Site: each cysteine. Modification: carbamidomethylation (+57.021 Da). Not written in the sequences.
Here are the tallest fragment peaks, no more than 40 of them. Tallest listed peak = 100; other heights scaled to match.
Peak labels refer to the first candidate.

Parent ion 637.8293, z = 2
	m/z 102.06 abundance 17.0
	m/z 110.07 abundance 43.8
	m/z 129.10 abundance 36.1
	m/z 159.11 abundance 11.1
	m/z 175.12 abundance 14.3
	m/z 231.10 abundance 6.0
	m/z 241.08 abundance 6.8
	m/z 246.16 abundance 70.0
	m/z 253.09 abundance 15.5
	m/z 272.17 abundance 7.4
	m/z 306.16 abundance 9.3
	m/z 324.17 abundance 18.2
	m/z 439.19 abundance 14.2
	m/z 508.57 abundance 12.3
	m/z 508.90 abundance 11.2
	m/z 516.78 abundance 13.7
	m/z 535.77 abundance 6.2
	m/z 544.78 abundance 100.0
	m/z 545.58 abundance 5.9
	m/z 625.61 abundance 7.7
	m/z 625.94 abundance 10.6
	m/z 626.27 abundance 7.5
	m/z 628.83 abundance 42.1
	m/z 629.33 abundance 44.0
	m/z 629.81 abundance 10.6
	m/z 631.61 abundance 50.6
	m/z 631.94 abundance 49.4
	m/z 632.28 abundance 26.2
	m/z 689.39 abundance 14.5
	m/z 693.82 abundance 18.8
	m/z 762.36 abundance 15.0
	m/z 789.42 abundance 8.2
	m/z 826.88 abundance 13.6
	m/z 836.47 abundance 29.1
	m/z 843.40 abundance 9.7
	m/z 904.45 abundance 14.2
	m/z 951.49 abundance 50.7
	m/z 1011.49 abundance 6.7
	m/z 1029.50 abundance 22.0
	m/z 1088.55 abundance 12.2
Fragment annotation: 175.12 = y1, 246.16 = y2, 689.39 = y6, 836.47 = y7, 951.49 = y8, 1088.55 = y9, 544.78 = y9++, 324.17 = b3, 439.19 = b4, 1029.50 = b9, 535.77 = y9-H2O++, 306.16 = b3-H2O, 1011.49 = b9-H2O, 159.11 = a2, 253.09 = internal HD, 110.07 = Imm-H
Rank 1: SVHDFTVKDAR (almost certain)
Molecular formula: C55H87N17O18
Monoisotopic mass: 1273.6415 Da
Explained intensity: 50%
Backbone bonds with an ion: 6 of 10
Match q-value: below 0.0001
Measured neutral mass: 1273.644 Da

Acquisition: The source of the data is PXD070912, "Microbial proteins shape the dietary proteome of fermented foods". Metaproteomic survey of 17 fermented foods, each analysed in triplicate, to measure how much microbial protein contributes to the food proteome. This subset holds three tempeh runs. Recorded for this sample: material: tempeh; extract: SDS lysate, S-Trap tryptic peptides. The peptides come from proteins digested with trypsin. Which instrument and fragmentation? Orbitrap Exploris 480 and HCD.